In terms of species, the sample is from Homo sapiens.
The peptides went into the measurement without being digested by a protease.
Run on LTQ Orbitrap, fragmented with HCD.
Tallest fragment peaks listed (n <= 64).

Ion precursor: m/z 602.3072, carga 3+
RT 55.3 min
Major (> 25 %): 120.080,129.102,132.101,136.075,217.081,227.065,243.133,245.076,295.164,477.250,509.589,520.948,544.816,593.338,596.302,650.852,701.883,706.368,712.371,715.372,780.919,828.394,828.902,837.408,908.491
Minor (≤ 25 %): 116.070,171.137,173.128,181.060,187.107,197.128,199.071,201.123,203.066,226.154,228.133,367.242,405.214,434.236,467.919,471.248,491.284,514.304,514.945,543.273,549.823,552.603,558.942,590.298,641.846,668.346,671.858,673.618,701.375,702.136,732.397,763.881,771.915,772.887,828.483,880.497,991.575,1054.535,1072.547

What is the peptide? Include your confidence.
1. EDPKFREAVKAASDEL (99%)

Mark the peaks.
| m/z | ion |
|---|---|
| 132.10 | y1 |
| 668.35 | y12^2 |
| 732.40 | y13^2 |
| 780.92 | y14^2 |
| 520.95 | y14^3 |
| 245.08 | b2 |
| 1072.55 | b9 |
| 671.86 | b12^2 |
| 715.37 | b13^2 |
| 772.89 | b14^2 |
| 837.41 | b15^2 |
| 243.13 | y2-H2O |
| 771.92 | y14-H2O^2 |
| 227.07 | b2-H2O |
| 1054.54 | b9-H2O |
| 706.37 | b13-H2O^2 |
| 763.88 | b14-H2O^2 |
| 828.39 | b15-H2O^2 |
| 828.90 | b15-NH3^2 |
| 217.08 | a2 |
| 596.30 | precursor-H2O^3 |
| 203.07 | internal-SD |
| 226.15 | internal-PK |
| 120.08 | imm F |